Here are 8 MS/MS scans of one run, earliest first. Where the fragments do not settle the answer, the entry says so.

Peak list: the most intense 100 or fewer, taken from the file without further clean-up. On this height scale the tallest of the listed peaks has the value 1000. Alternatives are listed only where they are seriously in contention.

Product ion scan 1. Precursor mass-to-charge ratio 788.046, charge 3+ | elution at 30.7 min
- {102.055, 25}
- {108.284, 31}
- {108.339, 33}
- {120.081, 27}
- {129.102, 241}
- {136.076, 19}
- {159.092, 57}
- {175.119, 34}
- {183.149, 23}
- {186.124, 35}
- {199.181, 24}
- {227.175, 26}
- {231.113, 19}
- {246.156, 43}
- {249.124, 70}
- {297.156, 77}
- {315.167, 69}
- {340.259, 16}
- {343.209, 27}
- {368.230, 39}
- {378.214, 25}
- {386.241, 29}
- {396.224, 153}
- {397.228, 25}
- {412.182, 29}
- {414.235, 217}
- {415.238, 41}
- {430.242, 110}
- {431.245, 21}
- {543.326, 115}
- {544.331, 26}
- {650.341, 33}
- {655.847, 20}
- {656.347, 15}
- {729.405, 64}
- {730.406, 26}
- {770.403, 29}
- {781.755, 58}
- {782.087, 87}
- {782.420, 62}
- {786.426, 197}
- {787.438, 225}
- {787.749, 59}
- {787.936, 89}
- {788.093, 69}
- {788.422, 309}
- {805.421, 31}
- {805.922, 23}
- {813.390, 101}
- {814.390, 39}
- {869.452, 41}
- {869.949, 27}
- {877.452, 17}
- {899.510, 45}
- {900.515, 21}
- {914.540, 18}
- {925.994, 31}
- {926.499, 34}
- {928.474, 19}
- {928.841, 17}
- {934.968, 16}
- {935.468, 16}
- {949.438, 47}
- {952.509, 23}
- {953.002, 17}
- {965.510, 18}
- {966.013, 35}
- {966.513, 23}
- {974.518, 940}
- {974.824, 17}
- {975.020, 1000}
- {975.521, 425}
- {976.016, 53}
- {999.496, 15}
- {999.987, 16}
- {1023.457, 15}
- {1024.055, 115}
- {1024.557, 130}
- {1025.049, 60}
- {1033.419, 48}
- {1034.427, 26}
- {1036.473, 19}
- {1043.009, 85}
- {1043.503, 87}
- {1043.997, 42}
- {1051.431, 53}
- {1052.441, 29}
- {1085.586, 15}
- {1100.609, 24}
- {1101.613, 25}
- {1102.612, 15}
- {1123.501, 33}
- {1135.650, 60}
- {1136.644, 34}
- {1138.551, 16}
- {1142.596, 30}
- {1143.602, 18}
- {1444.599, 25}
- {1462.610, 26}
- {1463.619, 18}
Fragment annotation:
m/z 102.055: a1
m/z 120.081: F immonium
m/z 159.092: W immonium
m/z 175.119: y1
m/z 246.156: y2
m/z 249.124: a2
m/z 297.156: int. APAG
m/z 343.209: y3
m/z 412.182: int. PAGGE
m/z 430.242: y4
m/z 431.245: y4 iso1
m/z 543.326: y5
m/z 544.331: y5 iso1
m/z 655.847: y13²⁺
m/z 656.347: y13²⁺ iso1
m/z 729.405: y6
m/z 730.406: y6 iso1
m/z 786.426: y7
m/z 877.452: y17²⁺
m/z 899.510: y8
m/z 900.515: y8 iso1
m/z 934.968: y18²⁺
m/z 935.468: y18²⁺ iso1
m/z 999.496: y19²⁺
m/z 1033.419: b9-H2O
m/z 1034.427: b9-H2O iso1
m/z 1043.009: y20²⁺
m/z 1043.503: y20²⁺ iso1
m/z 1043.997: y20²⁺ iso2
m/z 1051.431: b9
m/z 1052.441: b9 iso1
m/z 1142.596: y11
m/z 1143.602: y11 iso1
m/z 1444.599: b14-H2O
m/z 1462.610: b14
m/z 1463.619: b14 iso1
Match: EFSEDERSAPAGGELGWISPAR at M+1 (confidence 99%)
Modifications: none
Elemental formula: C102H153N29O36
Bond coverage: 14 of 21
Residues whose order the peaks leave open: E1-F2, E6-A9, P10-A11, G12-E14

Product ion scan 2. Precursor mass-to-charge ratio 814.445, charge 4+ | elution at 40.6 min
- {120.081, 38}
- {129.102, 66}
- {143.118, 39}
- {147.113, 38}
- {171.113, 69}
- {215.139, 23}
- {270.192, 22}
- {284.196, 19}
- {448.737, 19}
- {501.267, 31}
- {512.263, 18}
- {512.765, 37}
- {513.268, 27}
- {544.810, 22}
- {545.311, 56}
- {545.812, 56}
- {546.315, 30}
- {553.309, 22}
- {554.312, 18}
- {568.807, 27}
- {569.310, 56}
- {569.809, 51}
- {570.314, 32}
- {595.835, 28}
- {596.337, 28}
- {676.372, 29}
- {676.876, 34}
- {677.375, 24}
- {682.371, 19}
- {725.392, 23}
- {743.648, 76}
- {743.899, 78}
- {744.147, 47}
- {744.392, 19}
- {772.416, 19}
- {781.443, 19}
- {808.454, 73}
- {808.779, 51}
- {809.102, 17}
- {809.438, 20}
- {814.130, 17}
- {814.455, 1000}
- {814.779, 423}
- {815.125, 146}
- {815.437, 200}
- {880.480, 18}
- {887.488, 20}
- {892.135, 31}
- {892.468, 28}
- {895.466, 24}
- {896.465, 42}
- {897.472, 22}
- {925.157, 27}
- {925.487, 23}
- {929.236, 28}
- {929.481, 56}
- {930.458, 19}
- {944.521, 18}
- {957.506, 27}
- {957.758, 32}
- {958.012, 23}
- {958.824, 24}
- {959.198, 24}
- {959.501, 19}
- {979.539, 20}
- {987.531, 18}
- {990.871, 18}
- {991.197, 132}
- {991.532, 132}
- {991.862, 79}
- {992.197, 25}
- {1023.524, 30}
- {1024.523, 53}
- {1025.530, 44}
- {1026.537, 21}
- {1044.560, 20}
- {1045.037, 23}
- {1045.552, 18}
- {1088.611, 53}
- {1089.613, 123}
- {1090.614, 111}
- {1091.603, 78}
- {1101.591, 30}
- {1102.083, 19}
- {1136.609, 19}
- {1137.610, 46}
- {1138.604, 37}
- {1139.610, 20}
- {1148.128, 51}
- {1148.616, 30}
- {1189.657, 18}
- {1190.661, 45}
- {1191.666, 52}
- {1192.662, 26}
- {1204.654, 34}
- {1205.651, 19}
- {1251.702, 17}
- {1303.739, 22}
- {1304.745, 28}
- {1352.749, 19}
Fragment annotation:
m/z 129.102: y1-H2O
m/z 143.118: a2
m/z 147.113: y1
m/z 171.113: b2
m/z 284.196: b3
m/z 501.267: y5
m/z 725.392: y7-H2O
m/z 929.481: y9
m/z 990.871: y29³⁺
m/z 1044.560: y21²⁺
m/z 1148.616: y23-H2O²⁺
m/z 1191.666: b24²⁺
Match: AVIPTVTEEILDGGKIVASTTTKGEEIPAGEK at M+1 (confidence 90%)
Modifications: none
Elemental formula: C142H241N35O51
Bond coverage: 7 of 31
Residues whose order the peaks leave open: A1-V2, P4-L11, D12-K23, E25-I27, P28-E31

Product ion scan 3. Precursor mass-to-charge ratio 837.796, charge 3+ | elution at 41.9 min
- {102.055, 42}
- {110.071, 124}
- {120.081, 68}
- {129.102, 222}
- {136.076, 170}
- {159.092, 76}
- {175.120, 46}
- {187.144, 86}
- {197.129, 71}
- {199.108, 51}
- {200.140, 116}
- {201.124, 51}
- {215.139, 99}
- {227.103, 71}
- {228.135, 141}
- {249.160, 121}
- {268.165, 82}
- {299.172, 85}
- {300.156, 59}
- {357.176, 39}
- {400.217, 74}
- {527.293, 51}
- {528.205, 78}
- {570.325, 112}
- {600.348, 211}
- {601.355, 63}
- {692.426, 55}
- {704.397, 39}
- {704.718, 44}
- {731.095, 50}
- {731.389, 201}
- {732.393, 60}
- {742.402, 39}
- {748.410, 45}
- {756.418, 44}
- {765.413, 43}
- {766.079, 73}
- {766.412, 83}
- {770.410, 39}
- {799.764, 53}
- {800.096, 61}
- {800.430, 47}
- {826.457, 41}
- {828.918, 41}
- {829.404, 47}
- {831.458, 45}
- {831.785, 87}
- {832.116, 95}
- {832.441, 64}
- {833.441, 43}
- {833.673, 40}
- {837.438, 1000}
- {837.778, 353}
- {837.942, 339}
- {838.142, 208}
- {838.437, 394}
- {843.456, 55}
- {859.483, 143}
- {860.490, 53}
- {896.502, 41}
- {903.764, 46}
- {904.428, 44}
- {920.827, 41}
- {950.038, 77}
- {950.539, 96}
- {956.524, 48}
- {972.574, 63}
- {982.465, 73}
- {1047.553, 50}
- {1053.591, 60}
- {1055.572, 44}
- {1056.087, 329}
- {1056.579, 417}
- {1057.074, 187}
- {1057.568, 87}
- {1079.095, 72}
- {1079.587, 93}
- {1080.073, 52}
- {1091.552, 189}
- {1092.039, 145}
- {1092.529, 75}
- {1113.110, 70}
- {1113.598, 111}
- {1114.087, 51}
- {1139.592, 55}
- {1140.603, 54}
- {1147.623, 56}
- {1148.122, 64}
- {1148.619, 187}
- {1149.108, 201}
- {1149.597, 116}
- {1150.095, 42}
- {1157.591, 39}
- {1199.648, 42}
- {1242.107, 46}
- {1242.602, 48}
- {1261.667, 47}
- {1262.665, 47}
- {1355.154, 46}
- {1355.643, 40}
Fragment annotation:
m/z 102.055: E immonium
m/z 175.120: y1
m/z 187.144: a2
m/z 197.129: b2-H2O
m/z 215.139: b2
m/z 268.165: b3-H2O
m/z 357.176: int. LNE
m/z 400.217: b4
m/z 600.348: y5
m/z 601.355: y5 iso1
m/z 731.389: y6
m/z 732.393: y6 iso1
m/z 742.402: y19³⁺
m/z 766.079: y20³⁺
m/z 766.412: y20³⁺ iso1
m/z 799.764: y21³⁺
m/z 800.096: y21³⁺ iso1
m/z 800.430: y21³⁺ iso2
m/z 826.457: b15²⁺
m/z 831.458: precursor-H2O³⁺
m/z 831.785: precursor-NH3³⁺
m/z 832.116: precursor-NH3³⁺ iso1
m/z 859.483: y7
m/z 860.490: y7 iso1
m/z 950.038: y16²⁺
m/z 950.539: y16²⁺ iso1
m/z 972.574: y8
m/z 1047.553: y18-NH3²⁺
m/z 1056.087: y18²⁺
m/z 1113.110: y19²⁺
m/z 1139.592: y20-H2O²⁺
m/z 1148.619: y20²⁺
Match: LTANPDMGRIILNELKMPLNTR at M+1 (confidence 99%)
Modifications: none
Elemental formula: C108H188N32O32S2
Bond coverage: 10 of 21
Residues whose order the peaks leave open: P5-D6, M7-E14, P18-T21

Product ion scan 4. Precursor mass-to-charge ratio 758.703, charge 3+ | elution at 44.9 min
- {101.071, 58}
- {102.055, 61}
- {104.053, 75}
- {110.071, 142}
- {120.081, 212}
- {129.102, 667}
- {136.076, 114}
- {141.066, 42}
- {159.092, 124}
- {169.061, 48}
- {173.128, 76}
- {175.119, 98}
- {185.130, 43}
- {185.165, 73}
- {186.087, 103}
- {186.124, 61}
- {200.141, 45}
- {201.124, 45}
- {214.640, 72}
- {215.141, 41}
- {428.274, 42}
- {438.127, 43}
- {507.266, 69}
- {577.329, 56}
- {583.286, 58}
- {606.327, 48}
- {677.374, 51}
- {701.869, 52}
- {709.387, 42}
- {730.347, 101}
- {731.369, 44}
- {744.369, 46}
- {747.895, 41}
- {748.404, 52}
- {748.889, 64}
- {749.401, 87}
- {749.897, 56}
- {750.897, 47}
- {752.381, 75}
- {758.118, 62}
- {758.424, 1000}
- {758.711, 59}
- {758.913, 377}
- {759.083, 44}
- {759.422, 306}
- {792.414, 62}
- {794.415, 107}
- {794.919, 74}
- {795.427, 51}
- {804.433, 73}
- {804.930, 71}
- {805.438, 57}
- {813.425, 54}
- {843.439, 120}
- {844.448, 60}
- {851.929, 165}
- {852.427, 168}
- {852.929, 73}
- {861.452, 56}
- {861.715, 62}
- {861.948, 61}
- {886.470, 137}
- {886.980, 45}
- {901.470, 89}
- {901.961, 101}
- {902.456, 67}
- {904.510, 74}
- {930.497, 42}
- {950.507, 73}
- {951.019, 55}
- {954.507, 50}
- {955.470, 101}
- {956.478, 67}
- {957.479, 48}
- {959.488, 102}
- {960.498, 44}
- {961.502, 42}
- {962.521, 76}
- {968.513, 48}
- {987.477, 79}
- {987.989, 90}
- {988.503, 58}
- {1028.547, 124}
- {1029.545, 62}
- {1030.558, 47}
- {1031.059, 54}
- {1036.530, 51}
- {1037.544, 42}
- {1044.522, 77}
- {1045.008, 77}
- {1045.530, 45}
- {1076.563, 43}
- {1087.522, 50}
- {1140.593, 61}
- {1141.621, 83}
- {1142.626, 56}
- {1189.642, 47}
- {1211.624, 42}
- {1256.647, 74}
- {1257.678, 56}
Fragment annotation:
m/z 104.053: M immonium
m/z 120.081: F immonium
m/z 136.076: Y immonium
m/z 169.061: b2-NH3
m/z 175.119: y1
m/z 186.087: b2
m/z 583.286: y5
m/z 730.347: y6
m/z 794.415: y14²⁺
m/z 794.919: y14²⁺ iso1
m/z 795.427: y14²⁺ iso2
m/z 843.439: y7
m/z 844.448: y7 iso1
m/z 851.929: y15²⁺
m/z 852.427: y15²⁺ iso1
m/z 852.929: y15²⁺ iso2
m/z 901.470: y16²⁺
m/z 954.507: y8-NH3
m/z 987.477: y18²⁺
m/z 1028.547: y9
m/z 1029.545: y9 iso1
m/z 1044.522: y19²⁺
m/z 1141.621: y10
m/z 1142.626: y10 iso1
m/z 1256.647: y11
Match: ANNGDVDSMLDLGKLFYTGSR at M+1 (confidence 85%); alternatively ANN[+0.9840]GDVDSMLDLGKLFYTGSR (confidence 10%)
Either deamidation, or the instrument picked a heavier isotope.
Modifications: none
Elemental formula: C97H153N27O34S
Bond coverage: 12 of 20
Residues whose order the peaks leave open: A1-N2, G4-D5, S8-L10, G13-K14, Y17-S20

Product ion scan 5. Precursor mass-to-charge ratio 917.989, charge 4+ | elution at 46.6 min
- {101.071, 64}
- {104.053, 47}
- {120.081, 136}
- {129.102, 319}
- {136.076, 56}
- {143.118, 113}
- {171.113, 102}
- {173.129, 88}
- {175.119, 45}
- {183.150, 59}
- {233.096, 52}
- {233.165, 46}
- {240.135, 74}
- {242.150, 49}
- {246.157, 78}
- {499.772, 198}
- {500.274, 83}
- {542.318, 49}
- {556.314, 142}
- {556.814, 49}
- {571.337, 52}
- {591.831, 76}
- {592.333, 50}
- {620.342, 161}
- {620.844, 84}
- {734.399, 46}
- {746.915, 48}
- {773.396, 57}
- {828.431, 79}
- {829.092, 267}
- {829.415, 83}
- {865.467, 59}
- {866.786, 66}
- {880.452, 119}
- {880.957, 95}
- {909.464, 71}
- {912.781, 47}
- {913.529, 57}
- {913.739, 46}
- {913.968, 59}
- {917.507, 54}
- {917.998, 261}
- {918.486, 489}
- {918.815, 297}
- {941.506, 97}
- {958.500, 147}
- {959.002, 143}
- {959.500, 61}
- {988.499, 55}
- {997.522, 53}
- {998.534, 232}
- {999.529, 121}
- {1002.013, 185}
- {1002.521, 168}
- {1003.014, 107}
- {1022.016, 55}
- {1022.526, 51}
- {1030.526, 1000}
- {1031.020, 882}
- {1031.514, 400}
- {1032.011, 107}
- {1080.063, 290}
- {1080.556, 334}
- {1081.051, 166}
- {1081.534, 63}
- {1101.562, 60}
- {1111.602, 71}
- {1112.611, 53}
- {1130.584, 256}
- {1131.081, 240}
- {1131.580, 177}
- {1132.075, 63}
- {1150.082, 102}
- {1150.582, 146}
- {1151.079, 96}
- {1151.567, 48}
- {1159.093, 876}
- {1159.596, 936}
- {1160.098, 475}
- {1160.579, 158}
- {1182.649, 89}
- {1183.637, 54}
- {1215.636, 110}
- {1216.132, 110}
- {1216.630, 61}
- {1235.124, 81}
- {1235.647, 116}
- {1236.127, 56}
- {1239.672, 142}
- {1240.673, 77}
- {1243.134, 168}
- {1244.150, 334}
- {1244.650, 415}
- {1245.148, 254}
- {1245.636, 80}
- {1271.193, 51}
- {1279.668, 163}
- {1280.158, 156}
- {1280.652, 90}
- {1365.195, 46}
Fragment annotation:
m/z 101.071: Q immonium
m/z 104.053: M immonium
m/z 136.076: Y immonium
m/z 143.118: int. LG-CO
m/z 171.113: int. LG
m/z 175.119: y1
m/z 233.096: b2
m/z 242.150: int. IQ
m/z 246.157: y2
m/z 499.772: b9²⁺
m/z 500.274: b9²⁺ iso1
m/z 556.314: b10²⁺
m/z 556.814: b10²⁺ iso1
m/z 591.831: b11²⁺
m/z 592.333: b11²⁺ iso1
m/z 620.342: b12²⁺
m/z 620.844: b12²⁺ iso1
m/z 734.399: y12²⁺
m/z 746.915: b15-H2O²⁺
m/z 828.431: b7
m/z 880.452: y14²⁺
m/z 880.957: y14²⁺ iso1
m/z 913.739: precursor-NH3⁴⁺
m/z 941.506: b8
m/z 958.500: y16²⁺
m/z 959.002: y16²⁺ iso1
m/z 959.500: y16²⁺ iso2
m/z 998.534: b9
m/z 1002.013: y17²⁺
m/z 1002.521: y17²⁺ iso1
m/z 1003.014: y17²⁺ iso2
m/z 1022.016: y18-NH3²⁺
m/z 1022.526: y18-NH3²⁺ iso1
m/z 1030.526: y18²⁺
m/z 1031.020: y18²⁺ iso1
m/z 1031.514: y18²⁺ iso2
m/z 1032.011: y18²⁺ iso3
m/z 1080.063: y19²⁺
m/z 1080.556: y19²⁺ iso1
m/z 1081.051: y19²⁺ iso2
m/z 1130.584: y20²⁺
m/z 1131.081: y20²⁺ iso1
m/z 1131.580: y20²⁺ iso2
m/z 1132.075: y20²⁺ iso3
m/z 1150.082: y21-H2O²⁺
m/z 1150.582: y21-H2O²⁺ iso1
m/z 1151.079: y21-H2O²⁺ iso2
m/z 1159.093: y21²⁺
m/z 1159.596: y21²⁺ iso1
m/z 1160.098: y21²⁺ iso2
m/z 1182.649: b11
m/z 1215.636: y22²⁺
m/z 1216.132: y22²⁺ iso1
m/z 1216.630: y22²⁺ iso2
m/z 1235.124: y23-H2O²⁺
m/z 1235.647: y10-H2O
m/z 1239.672: b12
m/z 1240.673: b12 iso1
m/z 1244.150: y23²⁺
m/z 1244.650: y23²⁺ iso1
m/z 1245.148: y23²⁺ iso2
m/z 1279.668: y24²⁺
m/z 1365.195: b26-NH3²⁺
Match: MTEKPIQLGLAGLGTVGSGVYETLC[+71.0371]RNHALLEAR (confidence 65%); alternatively other (confidence 35%)

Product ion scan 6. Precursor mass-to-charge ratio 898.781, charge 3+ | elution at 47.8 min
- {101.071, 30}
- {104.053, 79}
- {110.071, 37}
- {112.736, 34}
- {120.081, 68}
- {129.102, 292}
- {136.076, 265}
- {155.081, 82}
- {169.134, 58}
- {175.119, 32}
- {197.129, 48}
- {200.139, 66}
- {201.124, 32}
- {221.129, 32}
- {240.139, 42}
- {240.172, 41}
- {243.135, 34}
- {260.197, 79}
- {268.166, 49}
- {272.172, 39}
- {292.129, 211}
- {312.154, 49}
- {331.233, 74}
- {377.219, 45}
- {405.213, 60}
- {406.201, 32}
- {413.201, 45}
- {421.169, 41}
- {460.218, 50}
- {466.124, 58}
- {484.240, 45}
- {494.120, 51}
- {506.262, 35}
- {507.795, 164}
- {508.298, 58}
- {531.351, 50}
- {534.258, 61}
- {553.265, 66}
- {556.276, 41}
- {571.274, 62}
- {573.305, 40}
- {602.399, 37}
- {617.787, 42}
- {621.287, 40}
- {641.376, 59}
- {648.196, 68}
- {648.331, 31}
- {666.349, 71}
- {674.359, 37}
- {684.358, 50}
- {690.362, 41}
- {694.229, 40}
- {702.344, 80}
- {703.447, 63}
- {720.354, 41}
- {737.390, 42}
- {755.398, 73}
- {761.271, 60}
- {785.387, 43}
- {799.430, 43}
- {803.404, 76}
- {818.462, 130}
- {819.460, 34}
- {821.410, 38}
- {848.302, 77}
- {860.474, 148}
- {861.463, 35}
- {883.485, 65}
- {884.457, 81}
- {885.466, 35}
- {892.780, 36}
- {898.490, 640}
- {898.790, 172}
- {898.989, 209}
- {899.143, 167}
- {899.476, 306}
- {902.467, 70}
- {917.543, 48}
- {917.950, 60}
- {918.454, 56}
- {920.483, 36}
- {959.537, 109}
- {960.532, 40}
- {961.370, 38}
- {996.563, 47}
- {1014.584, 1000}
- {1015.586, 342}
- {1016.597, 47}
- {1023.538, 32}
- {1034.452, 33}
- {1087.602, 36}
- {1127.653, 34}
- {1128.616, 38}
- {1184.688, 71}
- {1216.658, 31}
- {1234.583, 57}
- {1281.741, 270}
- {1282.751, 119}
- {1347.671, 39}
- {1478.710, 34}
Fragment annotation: nothing assigned
Match: no confident match

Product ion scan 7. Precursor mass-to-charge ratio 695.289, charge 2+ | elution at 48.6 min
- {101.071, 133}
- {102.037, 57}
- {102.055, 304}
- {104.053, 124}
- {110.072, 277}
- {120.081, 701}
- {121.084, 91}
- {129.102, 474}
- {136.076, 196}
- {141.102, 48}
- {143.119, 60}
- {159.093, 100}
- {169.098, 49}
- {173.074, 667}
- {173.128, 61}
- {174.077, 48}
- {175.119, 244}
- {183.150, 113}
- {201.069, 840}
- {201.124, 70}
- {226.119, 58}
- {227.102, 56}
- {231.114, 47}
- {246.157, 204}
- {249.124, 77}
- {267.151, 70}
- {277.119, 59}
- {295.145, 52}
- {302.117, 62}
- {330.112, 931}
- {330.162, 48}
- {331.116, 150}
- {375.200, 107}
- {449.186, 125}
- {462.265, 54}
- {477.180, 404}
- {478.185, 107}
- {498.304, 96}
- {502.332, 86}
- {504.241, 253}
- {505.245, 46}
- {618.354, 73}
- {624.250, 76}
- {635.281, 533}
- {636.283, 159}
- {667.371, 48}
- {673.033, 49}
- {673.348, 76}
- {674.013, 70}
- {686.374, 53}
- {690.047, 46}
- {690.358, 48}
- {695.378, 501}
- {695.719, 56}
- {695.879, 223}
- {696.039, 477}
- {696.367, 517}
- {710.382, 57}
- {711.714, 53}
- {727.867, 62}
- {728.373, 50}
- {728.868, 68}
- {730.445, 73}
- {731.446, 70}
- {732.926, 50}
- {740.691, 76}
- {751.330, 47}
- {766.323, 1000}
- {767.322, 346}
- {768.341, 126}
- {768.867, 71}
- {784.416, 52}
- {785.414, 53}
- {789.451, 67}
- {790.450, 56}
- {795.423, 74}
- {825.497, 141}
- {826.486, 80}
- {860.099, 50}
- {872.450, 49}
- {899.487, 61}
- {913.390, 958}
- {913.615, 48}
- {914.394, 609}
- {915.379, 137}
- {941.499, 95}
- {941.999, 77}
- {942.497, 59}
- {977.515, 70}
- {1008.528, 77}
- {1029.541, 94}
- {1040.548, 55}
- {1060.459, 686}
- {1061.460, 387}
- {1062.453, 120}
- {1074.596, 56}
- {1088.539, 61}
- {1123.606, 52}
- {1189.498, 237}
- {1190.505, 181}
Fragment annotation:
m/z 102.037: a1
m/z 102.055: E immonium
m/z 104.053: M immonium
m/z 120.081: F immonium
m/z 121.084: F immonium iso1
m/z 173.074: a2
m/z 174.077: a2 iso1
m/z 175.119: y1
m/z 201.069: b2
m/z 246.157: y2
m/z 249.124: int. EF-CO
m/z 267.151: int. FF-CO
m/z 277.119: int. EF
m/z 295.145: int. FF
m/z 302.117: a3
m/z 330.112: b3
m/z 331.116: b3 iso1
m/z 375.200: y3
m/z 449.186: a4
m/z 477.180: b4
m/z 478.185: b4 iso1
m/z 504.241: y4
m/z 505.245: y4 iso1
m/z 624.250: b5
m/z 635.281: y5
m/z 636.283: y5 iso1
m/z 766.323: y6
m/z 767.322: y6 iso1
m/z 913.390: y7
m/z 914.394: y7 iso1
m/z 1060.459: y8
m/z 1061.460: y8 iso1
m/z 1189.498: y9
m/z 1190.505: y9 iso1
Match: [+26.0157]-CAEFFMMEEAR (confidence 90%)
Modifications: an acetaldehyde adduct on the N-terminus
Bond coverage: 9 of 10
Residues whose order the peaks leave open: C1-A2

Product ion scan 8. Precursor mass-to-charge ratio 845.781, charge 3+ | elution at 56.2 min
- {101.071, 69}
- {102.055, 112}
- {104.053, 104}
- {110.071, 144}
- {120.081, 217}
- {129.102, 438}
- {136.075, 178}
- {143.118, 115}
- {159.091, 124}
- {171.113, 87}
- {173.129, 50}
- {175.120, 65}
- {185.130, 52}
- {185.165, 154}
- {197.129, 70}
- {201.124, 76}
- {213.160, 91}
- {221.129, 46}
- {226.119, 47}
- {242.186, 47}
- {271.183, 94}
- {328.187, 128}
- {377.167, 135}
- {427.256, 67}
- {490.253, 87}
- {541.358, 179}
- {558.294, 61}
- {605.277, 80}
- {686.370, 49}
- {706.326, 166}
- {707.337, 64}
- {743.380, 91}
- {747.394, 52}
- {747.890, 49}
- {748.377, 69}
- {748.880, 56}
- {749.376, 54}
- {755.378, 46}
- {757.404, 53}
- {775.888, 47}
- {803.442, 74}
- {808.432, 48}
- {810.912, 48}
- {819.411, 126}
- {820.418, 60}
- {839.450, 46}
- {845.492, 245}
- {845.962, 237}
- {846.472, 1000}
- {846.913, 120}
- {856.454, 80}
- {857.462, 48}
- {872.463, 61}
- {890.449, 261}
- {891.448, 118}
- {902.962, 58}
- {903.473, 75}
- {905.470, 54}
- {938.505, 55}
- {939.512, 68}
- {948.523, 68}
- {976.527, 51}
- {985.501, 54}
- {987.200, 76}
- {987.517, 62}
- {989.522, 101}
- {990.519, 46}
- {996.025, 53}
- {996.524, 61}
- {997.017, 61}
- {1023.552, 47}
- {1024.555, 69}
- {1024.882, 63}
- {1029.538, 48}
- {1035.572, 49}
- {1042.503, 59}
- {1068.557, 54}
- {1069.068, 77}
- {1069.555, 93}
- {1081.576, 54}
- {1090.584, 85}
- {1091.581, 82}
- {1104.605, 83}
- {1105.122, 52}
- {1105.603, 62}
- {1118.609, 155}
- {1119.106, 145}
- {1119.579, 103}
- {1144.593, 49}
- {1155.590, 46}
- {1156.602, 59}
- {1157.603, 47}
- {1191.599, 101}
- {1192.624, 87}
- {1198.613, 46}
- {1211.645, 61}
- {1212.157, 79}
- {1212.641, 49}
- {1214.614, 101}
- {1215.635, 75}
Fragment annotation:
m/z 102.055: E immonium
m/z 104.053: M immonium
m/z 185.165: a2
m/z 213.160: b2
m/z 328.187: b3
m/z 377.167: y3
m/z 427.256: b4
m/z 490.253: y4
m/z 605.277: y5
m/z 706.326: y6
m/z 819.411: y7
m/z 820.418: y7 iso1
m/z 872.463: b8
m/z 890.449: y8
m/z 891.448: y8 iso1
m/z 989.522: y9
m/z 990.519: y9 iso1
m/z 1192.624: b23-NH3²⁺
Match: VIDVM[+15.9949]NALTEAGITTVALTDLKDD at M+1 (confidence 90%)
Modifications: oxidation on M5
Elemental formula: C108H184N26O41S
Bond coverage: 11 of 23
Residues whose order the peaks leave open: V1-I2, M5-L8, T9-T15, K22-D24

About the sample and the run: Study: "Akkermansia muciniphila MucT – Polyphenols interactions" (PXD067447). Sample organism: Akkermansia muciniphila ATCC BAA-835. Sample details: strain: MucT (ATCC BAA-835); material: cells; medium: basal medium; treatment: vehicle control; time: 12 h. Peptides were produced with trypsin as the protease. Data were collected with HCD fragmentation on Orbitrap Exploris 480.